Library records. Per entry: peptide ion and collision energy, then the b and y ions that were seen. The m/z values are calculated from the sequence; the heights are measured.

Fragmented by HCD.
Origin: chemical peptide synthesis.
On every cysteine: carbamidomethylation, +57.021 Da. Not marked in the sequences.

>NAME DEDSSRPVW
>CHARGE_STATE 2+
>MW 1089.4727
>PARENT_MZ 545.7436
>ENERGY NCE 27
m/z,rel_int,annotation
205.097,26,y(1)
245.077,46,b(2)
304.166,1,y(2)
345.638,1,b(6)²⁺
360.104,14,b(3)
394.164,2,b(7)²⁺
401.218,9,y(3)
447.136,4,b(4)
557.319,7,y(4)
644.352,22,y(5)
690.269,16,b(6)
731.383,41,y(6)
846.410,100,y(7)
886.390,33,b(8)

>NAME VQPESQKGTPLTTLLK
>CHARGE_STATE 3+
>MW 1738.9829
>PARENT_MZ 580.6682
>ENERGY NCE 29
m/z,rel_int,annotation
147.113,3,y(1)
228.134,23,b(2)
260.197,3,y(2)
393.260,4,y(7)²⁺
474.329,1,y(4)
575.376,2,y(5)
643.888,8,y(12)²⁺
708.409,4,y(13)²⁺
756.935,100,y(14)²⁺
785.513,7,y(7)
886.561,1,y(8)
943.582,9,y(9)
1071.677,3,y(10)
1286.768,1,y(12)

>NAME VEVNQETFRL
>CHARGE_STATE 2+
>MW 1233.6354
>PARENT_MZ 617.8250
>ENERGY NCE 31
m/z,rel_int,annotation
132.102,1,y(1)
229.118,100,b(2)
288.203,9,y(2)
328.187,6,b(3)
397.214,2,y(6)²⁺
435.271,10,y(3)
442.230,3,b(4)
536.319,31,y(4)
570.288,2,b(5)
665.362,39,y(5)
793.420,41,y(6)
907.463,99,y(7)
1006.532,79,y(8)
1135.574,18,y(9)

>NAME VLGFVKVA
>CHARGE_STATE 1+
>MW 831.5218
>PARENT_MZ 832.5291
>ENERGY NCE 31
m/z,rel_int,annotation
213.160,24,b(2)
270.181,49,b(3)
317.218,58,y(3)
416.287,16,y(4)
417.250,100,b(4)
516.318,43,b(5)
620.377,5,y(6)
644.413,31,b(6)
733.461,4,y(7)
743.481,77,b(7)

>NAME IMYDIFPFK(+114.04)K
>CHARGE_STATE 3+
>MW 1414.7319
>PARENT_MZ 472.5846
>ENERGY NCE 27
m/z,rel_int,annotation
147.113,2,y(1)
245.132,13,b(2)
317.190,34,y(4)²⁺
389.251,11,y(2)
390.724,5,y(5)²⁺
408.195,2,b(3)
447.266,2,y(6)²⁺
523.222,32,b(4)
536.319,16,y(3)
586.311,1,y(8)²⁺
633.372,100,y(4)
636.306,13,b(5)
651.831,1,y(9)²⁺
780.440,14,y(5)
783.375,1,b(6)
893.524,3,y(6)
1008.551,5,y(7)

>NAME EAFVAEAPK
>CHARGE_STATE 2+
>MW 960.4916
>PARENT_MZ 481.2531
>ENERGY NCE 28
m/z,rel_int,annotation
147.113,23,y(1)
201.087,27,b(2)
244.166,41,y(2)
258.145,3,y(5)²⁺
307.679,4,y(6)²⁺
315.203,22,y(3)
348.155,8,b(3)
381.213,5,y(7)²⁺
444.245,21,y(4)
447.224,2,b(4)
515.282,100,y(5)
614.351,31,y(6)
761.419,11,y(7)

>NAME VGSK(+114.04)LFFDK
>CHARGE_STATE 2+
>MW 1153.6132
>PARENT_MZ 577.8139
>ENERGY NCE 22
m/z,rel_int,annotation
147.113,27,y(1)
157.097,15,b(2)
244.129,10,b(3)
262.140,38,y(2)
409.208,50,y(3)
456.253,6,y(6)²⁺
486.267,21,b(4)
499.769,94,y(7)²⁺
504.761,2,b(8)²⁺
528.280,100,y(8)²⁺
556.277,61,y(4)
599.351,44,b(5)
669.361,48,y(5)
746.420,36,b(6)
893.488,30,b(7)
911.499,14,y(6)
998.531,27,y(7)
1008.515,27,b(8)
1055.552,45,y(8)

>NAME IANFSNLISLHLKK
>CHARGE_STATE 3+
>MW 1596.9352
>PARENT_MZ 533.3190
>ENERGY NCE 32
m/z,rel_int,annotation
147.113,23,y(1)
185.128,75,b(2)
275.208,22,y(2)
299.171,19,b(3)
363.237,6,y(6)²⁺
388.292,19,y(3)
419.779,5,y(7)²⁺
446.240,4,b(4)
476.321,6,y(8)²⁺
525.351,31,y(4)
533.343,62,y(9)²⁺
576.859,48,y(10)²⁺
638.435,14,y(5)
647.315,12,b(6)
650.393,48,y(11)²⁺
707.414,76,y(12)²⁺
725.467,100,y(6)
742.933,87,y(13)²⁺
760.399,8,b(7)
838.551,68,y(7)
951.635,22,y(8)
1065.678,23,y(9)
1152.710,39,y(10)
1210.658,3,b(11)
1299.778,5,y(11)

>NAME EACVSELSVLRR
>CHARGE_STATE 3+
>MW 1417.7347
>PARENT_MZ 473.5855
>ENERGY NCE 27
m/z,rel_int,annotation
175.119,3,y(1)
201.087,2,b(2)
315.706,2,y(5)²⁺
361.118,1,b(3)
372.248,7,y(6)²⁺
436.769,8,y(7)²⁺
480.285,100,y(8)²⁺
529.819,52,y(9)²⁺
609.835,27,y(10)²⁺
645.353,4,y(11)²⁺

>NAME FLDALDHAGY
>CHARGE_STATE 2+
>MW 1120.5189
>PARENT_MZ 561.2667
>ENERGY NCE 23
m/z,rel_int,annotation
182.081,5,y(1)
239.103,3,y(2)
261.160,42,b(2)
310.140,1,y(3)
376.187,14,b(3)
447.224,8,b(4)
470.730,3,b(9)²⁺
487.733,3,y(9)²⁺
560.308,4,b(5)
562.226,13,y(5)
675.310,13,y(6)
746.347,15,y(7)
812.394,2,b(7)
861.374,100,y(8)
883.431,3,b(8)
940.452,5,b(9)
974.458,8,y(9)

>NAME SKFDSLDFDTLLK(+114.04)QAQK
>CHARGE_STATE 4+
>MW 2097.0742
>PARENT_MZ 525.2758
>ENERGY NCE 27
m/z,rel_int,annotation
147.113,26,y(1)
216.134,28,b(2)
275.171,13,y(2)
283.134,7,b(5)²⁺
346.208,16,y(3)
358.706,11,y(5)²⁺
397.190,17,b(7)²⁺
415.248,13,y(6)²⁺
435.910,7,y(10)³⁺
471.790,18,y(7)²⁺
474.267,39,y(4)
478.230,20,b(4)
522.314,30,y(8)²⁺
565.262,94,b(5)
579.828,48,y(9)²⁺
653.362,48,y(10)²⁺
678.346,19,b(6)
710.875,100,y(11)²⁺
716.405,60,y(5)
793.373,43,b(7)
829.489,55,y(6)
942.573,22,y(7)
1043.621,9,y(8)
1158.648,8,y(9)

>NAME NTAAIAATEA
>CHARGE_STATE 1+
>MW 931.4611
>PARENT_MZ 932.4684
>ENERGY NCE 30
m/z,rel_int,annotation
216.098,32,b(2)
287.135,34,b(3)
320.145,4,y(3)
358.172,100,b(4)
471.256,31,b(5)
542.293,21,b(6)
613.330,5,b(7)